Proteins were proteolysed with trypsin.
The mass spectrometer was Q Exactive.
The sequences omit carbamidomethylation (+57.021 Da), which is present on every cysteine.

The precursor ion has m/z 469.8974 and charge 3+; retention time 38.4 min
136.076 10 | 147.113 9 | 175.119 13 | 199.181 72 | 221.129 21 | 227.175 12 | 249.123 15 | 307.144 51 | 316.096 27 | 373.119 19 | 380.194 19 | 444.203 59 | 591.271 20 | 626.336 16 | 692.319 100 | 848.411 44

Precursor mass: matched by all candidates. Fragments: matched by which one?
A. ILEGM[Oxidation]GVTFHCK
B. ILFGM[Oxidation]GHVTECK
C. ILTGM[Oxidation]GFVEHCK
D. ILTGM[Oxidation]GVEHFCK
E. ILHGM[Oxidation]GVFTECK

Best fit: A

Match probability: 0.99
Assigned peaks:
147.11,y_1
199.18,a_2
221.13,int. TF-CO
227.18,b_2
249.12,int. TF
307.14,y_2
444.20,y_3
591.27,y_4
692.32,y_5
848.41,y_7